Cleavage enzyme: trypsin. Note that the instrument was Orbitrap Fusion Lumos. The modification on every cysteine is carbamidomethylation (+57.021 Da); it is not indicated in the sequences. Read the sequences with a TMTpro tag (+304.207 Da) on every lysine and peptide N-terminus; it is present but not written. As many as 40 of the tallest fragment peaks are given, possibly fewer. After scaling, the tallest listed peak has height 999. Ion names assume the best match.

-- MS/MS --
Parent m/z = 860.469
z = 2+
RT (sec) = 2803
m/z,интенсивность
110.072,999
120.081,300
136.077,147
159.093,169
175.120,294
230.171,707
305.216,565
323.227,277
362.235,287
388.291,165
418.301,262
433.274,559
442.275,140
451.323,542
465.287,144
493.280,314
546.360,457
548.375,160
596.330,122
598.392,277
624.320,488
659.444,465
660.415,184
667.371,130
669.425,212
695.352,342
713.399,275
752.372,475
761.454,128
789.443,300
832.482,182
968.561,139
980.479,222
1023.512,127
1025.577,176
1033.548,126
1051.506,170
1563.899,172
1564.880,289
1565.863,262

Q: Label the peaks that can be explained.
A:
y1 451.323
y2 598.392
y3 669.425
y6 968.561
y7 1025.577
b1 362.235
b2 493.280
b3 624.320
b4 695.352
b5 752.372
b7 980.479
b8 1051.506
a2 465.287
a3 596.330
a8 1023.512
immonium F 120.081
cleaved tag 305.216

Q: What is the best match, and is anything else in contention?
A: GMMAGPMAAFK
Confidence: firm

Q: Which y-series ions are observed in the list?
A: y1, y2, y3, y6 and y7.

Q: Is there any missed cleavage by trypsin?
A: Zero missed sites.

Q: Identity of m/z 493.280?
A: Peak m/z 493.280 -> b2: the first 2 residues (GM), charge 1+.

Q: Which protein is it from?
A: Cytokine-like nuclear factor N-PAC (Glyr1, Q922P9), residues 190 to 200.